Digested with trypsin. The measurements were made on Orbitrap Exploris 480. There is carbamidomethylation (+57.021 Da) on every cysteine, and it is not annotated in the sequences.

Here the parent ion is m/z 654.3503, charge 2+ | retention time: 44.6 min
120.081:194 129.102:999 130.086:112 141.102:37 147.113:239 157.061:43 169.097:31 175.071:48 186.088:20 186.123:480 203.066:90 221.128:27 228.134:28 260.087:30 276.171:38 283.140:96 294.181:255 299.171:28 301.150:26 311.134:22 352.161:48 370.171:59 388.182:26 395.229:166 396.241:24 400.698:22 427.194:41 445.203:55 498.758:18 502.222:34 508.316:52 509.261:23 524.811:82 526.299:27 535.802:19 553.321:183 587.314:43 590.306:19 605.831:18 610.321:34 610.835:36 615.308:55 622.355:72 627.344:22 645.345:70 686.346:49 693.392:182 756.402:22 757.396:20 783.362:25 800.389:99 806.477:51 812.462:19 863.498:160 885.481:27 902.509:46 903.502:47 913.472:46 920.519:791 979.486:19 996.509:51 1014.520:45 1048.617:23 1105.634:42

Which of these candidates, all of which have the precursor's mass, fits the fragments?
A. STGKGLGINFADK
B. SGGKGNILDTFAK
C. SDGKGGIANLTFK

Candidate C, SDGKGGIANLTFK. Matched b and y ions stand at 2 for A, 2 for B and 25 for C.

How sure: 0.99
Marked peaks: 147.113 [y1]; 294.181 [y2]; 395.229 [y3]; 508.316 [y4]; 622.355 [y5]; 693.392 [y6]; 806.477 [y7]; 863.498 [y8]; 920.519 [y9]; 1048.617 [y10]; 524.811 [y10++]; 1105.634 [y11]; 553.321 [y11++]; 610.835 [y12++]; 203.066 [b2]; 260.087 [b3]; 388.182 [b4]; 445.203 [b5]; 502.222 [b6]; 615.308 [b7]; 686.346 [b8]; 800.389 [b9]; 400.698 [b9++]; 913.472 [b10]; 1014.520 [b11]; 129.102 [y1-H2O]; 130.086 [y1-NH3]; 276.171 [y2-H2O]; 902.509 [y9-H2O]; 370.171 [b4-H2O]; 427.194 [b5-H2O]; 783.362 [b9-NH3]; 996.509 [b11-H2O]; 498.758 [b11-H2O++]; 175.071 [a2]; 587.314 [a7]; 885.481 [a10]; 645.345 [parent-H2O++]; 186.088 [internal AN]; 186.123 [internal GK]; 228.134 [internal NL]; 299.171 [internal IAN]; 301.150 [internal DGK]; 120.081 [F immonium]